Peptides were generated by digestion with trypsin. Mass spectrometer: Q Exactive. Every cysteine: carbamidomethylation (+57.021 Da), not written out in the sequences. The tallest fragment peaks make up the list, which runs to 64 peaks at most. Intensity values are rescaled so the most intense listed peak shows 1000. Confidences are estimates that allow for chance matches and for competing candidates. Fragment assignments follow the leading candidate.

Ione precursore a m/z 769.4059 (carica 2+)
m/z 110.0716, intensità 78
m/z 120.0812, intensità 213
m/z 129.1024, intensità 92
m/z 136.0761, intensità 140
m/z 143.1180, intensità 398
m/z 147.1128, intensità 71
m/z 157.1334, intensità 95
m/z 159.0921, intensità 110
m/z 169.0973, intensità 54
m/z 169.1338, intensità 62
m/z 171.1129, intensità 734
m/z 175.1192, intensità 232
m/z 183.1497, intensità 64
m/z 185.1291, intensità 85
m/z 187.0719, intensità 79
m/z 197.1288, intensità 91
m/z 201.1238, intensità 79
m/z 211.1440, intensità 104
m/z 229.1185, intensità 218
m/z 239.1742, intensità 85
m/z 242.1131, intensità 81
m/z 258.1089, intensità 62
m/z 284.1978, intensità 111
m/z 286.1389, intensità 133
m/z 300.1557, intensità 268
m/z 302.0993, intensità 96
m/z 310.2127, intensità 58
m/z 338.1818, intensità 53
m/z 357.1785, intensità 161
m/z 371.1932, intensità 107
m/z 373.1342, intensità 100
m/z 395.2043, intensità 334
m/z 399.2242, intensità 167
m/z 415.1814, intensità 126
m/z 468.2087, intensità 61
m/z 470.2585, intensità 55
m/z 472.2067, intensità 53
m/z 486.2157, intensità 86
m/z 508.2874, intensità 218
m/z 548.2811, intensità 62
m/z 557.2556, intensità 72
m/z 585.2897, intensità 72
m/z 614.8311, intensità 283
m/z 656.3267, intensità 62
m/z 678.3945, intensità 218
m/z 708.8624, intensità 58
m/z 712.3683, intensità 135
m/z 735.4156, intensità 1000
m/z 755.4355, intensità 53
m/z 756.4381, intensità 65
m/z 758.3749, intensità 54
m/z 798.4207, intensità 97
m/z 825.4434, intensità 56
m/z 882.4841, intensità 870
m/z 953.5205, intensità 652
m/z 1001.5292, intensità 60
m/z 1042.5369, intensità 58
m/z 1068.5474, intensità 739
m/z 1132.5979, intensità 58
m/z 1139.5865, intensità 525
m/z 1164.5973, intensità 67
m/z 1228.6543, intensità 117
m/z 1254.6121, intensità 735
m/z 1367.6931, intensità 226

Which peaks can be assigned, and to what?
175.1192 = y_1, 338.1818 = y_2, 395.2043 = y_3, 508.2874 = y_4, 678.3945 = y_6, 735.4156 = y_7, 882.4841 = y_8, 953.5205 = y_9, 1068.5474 = y_10, 1139.5865 = y_11, 1254.6121 = y_12, 1367.6931 = y_13, 171.1129 = b_2, 284.1978 = b_3, 399.2242 = b_4, 470.2585 = b_5, 585.2897 = b_6, 656.3267 = b_7, 143.1180 = a_2, 157.1334 = internal AL-CO, 185.1291 = internal AL, 187.0719 = internal DA, 201.1238 = internal LD-CO, 229.1185 = internal LD, 258.1089 = internal ADA, 300.1557 = internal ALD, 302.0993 = internal DAD, 371.1932 = internal ALDA, 373.1342 = internal DADA, 415.1814 = internal LDAD, 120.0812 = immonium F, 136.0761 = immonium Y

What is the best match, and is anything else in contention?
VALDADAFGGIIGYR, probability 99%